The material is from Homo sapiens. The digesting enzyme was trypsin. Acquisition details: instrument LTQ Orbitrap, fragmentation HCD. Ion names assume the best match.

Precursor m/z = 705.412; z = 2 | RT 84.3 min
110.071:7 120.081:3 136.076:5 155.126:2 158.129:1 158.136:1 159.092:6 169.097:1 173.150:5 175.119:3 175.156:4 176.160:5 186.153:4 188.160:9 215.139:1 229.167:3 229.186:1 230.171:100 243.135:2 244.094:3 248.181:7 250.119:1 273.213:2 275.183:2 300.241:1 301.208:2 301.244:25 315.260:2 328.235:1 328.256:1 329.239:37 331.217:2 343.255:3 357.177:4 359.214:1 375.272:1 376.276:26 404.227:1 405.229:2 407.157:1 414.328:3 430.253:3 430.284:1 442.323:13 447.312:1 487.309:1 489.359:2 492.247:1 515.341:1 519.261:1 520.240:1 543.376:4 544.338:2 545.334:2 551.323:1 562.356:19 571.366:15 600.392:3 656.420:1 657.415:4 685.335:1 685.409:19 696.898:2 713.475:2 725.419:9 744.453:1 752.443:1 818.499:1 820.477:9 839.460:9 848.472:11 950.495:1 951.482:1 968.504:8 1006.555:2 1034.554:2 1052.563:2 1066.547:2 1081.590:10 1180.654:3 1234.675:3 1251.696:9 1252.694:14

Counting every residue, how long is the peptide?
The peptide is 7 residues long.

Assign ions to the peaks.
y1 = 376.276 | y2 = 562.356 | y3 = 725.419 | y4 = 839.460 | y5 = 968.504 | y6 = 1081.590 | b1 = 329.239 | b2 = 442.323 | b3 = 571.366 | b4 = 685.409 | b5 = 848.472 | b6 = 1034.554 | y2-NH3 = 545.334 | y5-H2O = 950.495 | y5-NH3 = 951.482 | a1 = 301.244 | a2 = 414.328 | a3 = 543.376 | a4 = 657.415 | a5 = 820.477 | a6 = 1006.555 | prec-NH3²⁺ = 696.898 | int(IE-CO) = 215.139 | int(IE) = 243.135 | int(EN) = 244.094 | int(IEN) = 357.177 | int(ENY) = 407.157 | int(IENY) = 520.240 | imm(Y) = 136.076 | imm(W) = 159.092 | cleaved tag = 230.171

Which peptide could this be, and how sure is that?
[TMT6plex]-VIENYWK[TMT6plex], 99%

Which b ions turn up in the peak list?
b1, b2, b3, b4, b5 and b6.

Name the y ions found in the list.
y1, y2, y3, y4, y5 and y6.

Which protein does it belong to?
Serine/threonine-protein phosphatase 4 regulatory subunit 3A (PPP4R3A, Q6IN85), residues 620 to 626.

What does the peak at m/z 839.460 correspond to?
The peak at m/z 839.460 is assigned to y4, which represents the last 4 residues (NYWK), charge 1+.